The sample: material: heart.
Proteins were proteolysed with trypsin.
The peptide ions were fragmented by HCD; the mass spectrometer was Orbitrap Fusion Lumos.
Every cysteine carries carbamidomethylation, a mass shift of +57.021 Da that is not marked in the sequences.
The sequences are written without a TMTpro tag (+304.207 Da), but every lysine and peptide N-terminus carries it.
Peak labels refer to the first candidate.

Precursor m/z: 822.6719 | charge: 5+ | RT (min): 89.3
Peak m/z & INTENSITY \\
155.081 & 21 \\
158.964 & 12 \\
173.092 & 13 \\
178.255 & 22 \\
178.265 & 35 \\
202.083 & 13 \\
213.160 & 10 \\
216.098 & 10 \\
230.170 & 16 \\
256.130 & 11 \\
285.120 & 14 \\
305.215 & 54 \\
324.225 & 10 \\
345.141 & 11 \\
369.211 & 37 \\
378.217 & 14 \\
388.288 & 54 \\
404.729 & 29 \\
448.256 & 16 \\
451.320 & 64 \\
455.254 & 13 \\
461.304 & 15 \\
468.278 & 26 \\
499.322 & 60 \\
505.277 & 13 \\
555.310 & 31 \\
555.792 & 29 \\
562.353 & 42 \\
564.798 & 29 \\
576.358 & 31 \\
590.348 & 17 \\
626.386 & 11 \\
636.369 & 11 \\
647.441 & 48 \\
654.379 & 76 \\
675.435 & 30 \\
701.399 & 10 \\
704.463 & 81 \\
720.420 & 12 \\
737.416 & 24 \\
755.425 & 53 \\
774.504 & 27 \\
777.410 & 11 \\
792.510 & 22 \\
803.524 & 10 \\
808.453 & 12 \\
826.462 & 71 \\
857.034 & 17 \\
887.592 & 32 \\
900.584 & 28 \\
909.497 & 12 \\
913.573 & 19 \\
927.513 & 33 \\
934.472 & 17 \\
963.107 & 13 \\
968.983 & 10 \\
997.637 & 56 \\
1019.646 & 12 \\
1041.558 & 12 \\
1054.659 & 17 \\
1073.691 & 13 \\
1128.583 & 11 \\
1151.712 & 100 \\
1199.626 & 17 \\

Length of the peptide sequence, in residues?
32 residues long.

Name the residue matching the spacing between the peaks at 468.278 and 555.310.
Spacing 87.032 -> serine (S), residue mass 87.032.

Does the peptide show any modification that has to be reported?
No modification to report.

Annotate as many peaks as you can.
mz,ion
155.08,internal PG
173.09,internal TA
202.08,internal NS
213.16,internal VI
216.10,internal TN
305.22,whole tag
324.23,y3(2+)
345.14,internal TEN
448.26,internal PGPPV
451.32,y1
468.28,b1
499.32,y7(2+)
505.28,internal PGPPVG
555.31,b2
562.35,internal EK
576.36,y9(2+)
626.39,a3
636.37,b3-H2O
647.44,y3
654.38,b3
675.44,internal LEK
704.46,y4
737.42,b4-H2O
755.43,b4
774.50,internal VLEK
792.51,y10(2+)
803.52,y5
808.45,b5-H2O
826.46,b5
857.03,y11(2+)
900.58,y6
909.50,b6-H2O
913.57,y12(2+)
927.51,b6
963.11,y13(2+)
997.64,y7
1019.65,y14(2+)
1041.56,b7
1054.66,y8
1128.58,b8
1151.71,y9
1199.63,b9

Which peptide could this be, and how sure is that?
YSVTATNSAGTATENLSVIVLEKPGPPVGPVK (very high, 99%)